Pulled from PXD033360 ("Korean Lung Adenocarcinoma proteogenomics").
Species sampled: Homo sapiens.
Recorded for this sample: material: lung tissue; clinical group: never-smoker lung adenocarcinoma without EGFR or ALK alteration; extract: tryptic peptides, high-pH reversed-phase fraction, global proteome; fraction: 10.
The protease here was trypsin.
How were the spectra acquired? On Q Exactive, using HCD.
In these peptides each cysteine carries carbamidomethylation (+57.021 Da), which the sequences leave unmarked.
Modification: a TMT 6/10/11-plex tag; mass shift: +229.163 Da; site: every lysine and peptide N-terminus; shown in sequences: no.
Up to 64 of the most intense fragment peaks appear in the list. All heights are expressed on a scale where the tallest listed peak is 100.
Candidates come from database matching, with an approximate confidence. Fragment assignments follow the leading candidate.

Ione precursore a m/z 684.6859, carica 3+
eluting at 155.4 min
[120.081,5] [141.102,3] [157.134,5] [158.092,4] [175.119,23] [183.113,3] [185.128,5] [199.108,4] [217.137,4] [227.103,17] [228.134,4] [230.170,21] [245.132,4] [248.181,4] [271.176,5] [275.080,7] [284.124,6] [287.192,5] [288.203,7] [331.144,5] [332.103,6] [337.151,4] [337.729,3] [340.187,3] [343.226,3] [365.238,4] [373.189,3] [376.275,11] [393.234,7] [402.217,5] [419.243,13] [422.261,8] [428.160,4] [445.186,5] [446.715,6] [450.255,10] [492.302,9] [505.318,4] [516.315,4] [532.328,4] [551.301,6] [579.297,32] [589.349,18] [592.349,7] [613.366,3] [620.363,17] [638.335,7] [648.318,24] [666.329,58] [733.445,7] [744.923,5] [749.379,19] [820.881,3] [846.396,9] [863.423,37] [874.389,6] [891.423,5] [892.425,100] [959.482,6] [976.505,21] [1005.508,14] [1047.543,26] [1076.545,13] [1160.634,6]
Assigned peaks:
175.119: y1 +R
288.203: y2 +L
419.243: y3 +M
532.328: y4 +I
589.349: y5 +G
749.379: y6 +C
863.423: y7 +N
976.505: y8 +L
1047.543: y9 +A
1160.634: y10 +I
287.192: b1 +G
450.255: b2 +Y
579.297: b3 +E
666.329: b4 +S
892.425: b6 +PE
1005.508: b7 +I
1076.545: b8 +A
158.092: y1-NH3
271.176: y2-NH3
402.217: y3-NH3
846.396: y7-NH3
959.482: y8-NH3
648.318: b4-H2O
422.261: a2
551.301: a3
638.335: a4
157.134: int. IA-CO
185.128: int. IA
199.108: int. PE-CO
217.137: int. IM-CO
227.103: int. PE
228.134: int. LN
245.132: int. IM
275.080: int. NC
331.144: int. CGI
332.103: int. NCG
340.187: int. PEI
445.186: int. LNCG
230.170: intact tag
Candidate: GYESPEIALNCGIMLR [almost certain]
Formula: C86[13C]4H147N22[15N]O27S2
Calculated monoisotopic mass: 2051.0383 Da
Precursor mass error: -1.2 ppm
Bonds covered: 14 of 15
Protein match: Calcium-binding protein 39 (CAB39, Q9Y376)
Protein positions: 133-148
Neutral mass: 2051.036 Da